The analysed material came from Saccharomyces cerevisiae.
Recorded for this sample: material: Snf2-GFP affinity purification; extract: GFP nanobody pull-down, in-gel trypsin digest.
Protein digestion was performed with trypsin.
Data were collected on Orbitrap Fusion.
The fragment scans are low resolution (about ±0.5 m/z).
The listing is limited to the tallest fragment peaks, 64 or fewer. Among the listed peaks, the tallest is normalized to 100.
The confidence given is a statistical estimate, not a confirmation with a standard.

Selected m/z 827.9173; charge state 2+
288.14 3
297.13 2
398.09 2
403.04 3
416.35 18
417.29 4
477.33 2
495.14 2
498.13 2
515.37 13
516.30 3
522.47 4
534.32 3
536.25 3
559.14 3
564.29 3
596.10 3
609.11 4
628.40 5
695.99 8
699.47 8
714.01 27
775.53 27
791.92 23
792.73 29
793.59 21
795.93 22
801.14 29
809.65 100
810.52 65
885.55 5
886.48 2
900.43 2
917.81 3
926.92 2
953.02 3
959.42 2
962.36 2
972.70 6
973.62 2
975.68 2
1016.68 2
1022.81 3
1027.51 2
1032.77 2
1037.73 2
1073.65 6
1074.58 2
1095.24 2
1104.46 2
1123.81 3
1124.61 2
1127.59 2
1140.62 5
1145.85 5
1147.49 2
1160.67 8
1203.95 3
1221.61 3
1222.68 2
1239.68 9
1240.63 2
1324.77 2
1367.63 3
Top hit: TTEYSTSEQLVQLR
Confidence: good
Next best: nothing close
Elemental formula: C70H115N19O27
Mass error: -0.6 ppm
Species: Saccharomyces cerevisiae
Observed mass: 1653.820 Da
Ions assigned:
288.14 3 y2
297.13 2 n/a
398.09 2 n/a
403.04 3 n/a
416.35 18 y3
417.29 4 y3 M+1
477.33 2 b4-H2O
495.14 2 b4
498.13 2 n/a
515.37 13 y4
516.30 3 y4 M+1
522.47 4 n/a
534.32 3 n/a
536.25 3 n/a
559.14 3 n/a
564.29 3 b5-H2O
596.10 3 n/a
609.11 4 n/a
628.40 5 y5
695.99 8 n/a
699.47 8 n/a
714.01 27 n/a
775.53 27 n/a
791.92 23 n/a
792.73 29 n/a
793.59 21 n/a
795.93 22 n/a
801.14 29 n/a
809.65 100 n/a
810.52 65 n/a
885.55 5 y7
886.48 2 y7 M+1
900.43 2 n/a
917.81 3 n/a
926.92 2 n/a
953.02 3 n/a
959.42 2 n/a
962.36 2 n/a
972.70 6 y8
973.62 2 y8 M+1
975.68 2 n/a
1016.68 2 n/a
1022.81 3 n/a
1027.51 2 b9
1032.77 2 n/a
1037.73 2 n/a
1073.65 6 y9
1074.58 2 y9 M+1
1095.24 2 n/a
1104.46 2 n/a
1123.81 3 n/a
1124.61 2 n/a
1127.59 2 n/a
1140.62 5 b10
1145.85 5 n/a
1147.49 2 n/a
1160.67 8 y10
1203.95 3 n/a
1221.61 3 b11-H2O
1222.68 2 n/a
1239.68 9 b11
1240.63 2 b11 M+1
1324.77 2 n/a
1367.63 3 b12